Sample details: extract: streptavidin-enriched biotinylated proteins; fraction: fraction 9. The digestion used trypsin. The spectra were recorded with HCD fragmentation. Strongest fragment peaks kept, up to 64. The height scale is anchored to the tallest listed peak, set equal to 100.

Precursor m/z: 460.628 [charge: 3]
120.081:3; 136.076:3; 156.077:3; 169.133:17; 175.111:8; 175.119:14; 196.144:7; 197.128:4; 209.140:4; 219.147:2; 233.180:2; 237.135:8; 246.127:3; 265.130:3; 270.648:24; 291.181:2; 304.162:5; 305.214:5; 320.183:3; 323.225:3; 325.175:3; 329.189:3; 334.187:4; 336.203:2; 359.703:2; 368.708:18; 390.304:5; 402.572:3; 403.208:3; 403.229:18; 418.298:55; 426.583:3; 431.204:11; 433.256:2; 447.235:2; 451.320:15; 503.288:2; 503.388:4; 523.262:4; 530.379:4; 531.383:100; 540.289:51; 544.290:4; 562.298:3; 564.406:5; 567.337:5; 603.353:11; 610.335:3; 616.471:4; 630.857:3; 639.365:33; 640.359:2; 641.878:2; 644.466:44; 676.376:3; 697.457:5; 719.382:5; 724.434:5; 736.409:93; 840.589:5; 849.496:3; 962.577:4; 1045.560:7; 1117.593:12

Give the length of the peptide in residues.
Residues: 9.

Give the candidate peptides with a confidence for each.
[+304.2071]-LLIPVHVER
Match probability: 0.99

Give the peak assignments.
175.119 (y1 +R) | 304.162 (y2 +E) | 403.229 (y3 +V) | 540.289 (y4 +H) | 270.648 (y4++) | 320.183 (y5++ +V) | 736.409 (y6 +P) | 368.708 (y6++) | 849.496 (y7 +I) | 962.577 (y8 +L) | 418.298 (b1 +[+304.2071]-L) | 531.383 (b2 +L) | 644.466 (b3 +I) | 840.589 (b5 +PV) | 523.262 (y4-NH3) | 719.382 (y6-NH3) | 359.703 (y6-H2O++) | 390.304 (a1) | 503.388 (a2) | 616.471 (a3) | 169.133 (internal-PV-CO) | 197.128 (internal-PV) | 209.140 (internal-VH-CO) | 237.135 (internal-VH) | 334.187 (internal-PVH) | 336.203 (internal-VHV) | 433.256 (internal-PVHV) | 562.298 (internal-PVHVE) | 305.214 (intact tag)

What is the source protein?
Plexin-B1 (Plxnb1, Q8CJH3), residues 921 to 929.

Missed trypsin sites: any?
The peptide contains none.

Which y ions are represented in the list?
y1, y2, y3, y4, y5, y6, y7 and y8.

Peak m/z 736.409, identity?
Identity of m/z 736.409: y6 - the last 6 residues (PVHVER), charge 1+.